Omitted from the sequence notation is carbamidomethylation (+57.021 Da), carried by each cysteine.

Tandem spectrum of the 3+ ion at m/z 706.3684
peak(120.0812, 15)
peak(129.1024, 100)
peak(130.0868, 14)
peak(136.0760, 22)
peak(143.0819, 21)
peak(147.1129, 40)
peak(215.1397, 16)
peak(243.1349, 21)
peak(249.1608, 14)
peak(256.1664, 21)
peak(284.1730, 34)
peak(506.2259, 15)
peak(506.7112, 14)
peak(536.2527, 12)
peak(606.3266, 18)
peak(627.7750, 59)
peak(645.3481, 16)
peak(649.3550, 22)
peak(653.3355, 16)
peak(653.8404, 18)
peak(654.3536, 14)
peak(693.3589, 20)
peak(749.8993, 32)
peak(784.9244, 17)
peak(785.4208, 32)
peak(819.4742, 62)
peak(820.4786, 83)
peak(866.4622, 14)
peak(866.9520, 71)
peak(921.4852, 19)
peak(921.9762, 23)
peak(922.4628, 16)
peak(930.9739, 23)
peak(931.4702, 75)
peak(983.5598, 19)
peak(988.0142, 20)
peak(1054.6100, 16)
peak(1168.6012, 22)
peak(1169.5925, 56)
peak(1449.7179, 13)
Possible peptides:
- AAIEYAITN[Deamidated]DRDSVTLVHK (favoured)
Measured neutral mass: 2116.083 Da
Interpreted peaks: y(1)-H2O (129.1024) | y(16)(2+) (931.4702) | y(15)(2+) (866.9520) | y(1) (147.1129) | y(2) (284.1730) | y(13)(2+) (749.8993) | y(14)(2+) (785.4208) | imm(Y) (136.0760) | b(2) (143.0819) | b(3) (256.1664) | y(12)(2+) (693.3589) | y(17)(2+) (988.0142) | y(9) (1054.6100) | y(16)-H2O(2+) (922.4628) | y(1)-NH3 (130.0868)

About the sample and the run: Digestion: trypsin. For these measurements the instrument was LTQ Orbitrap Elite and fragmentation was done by HCD.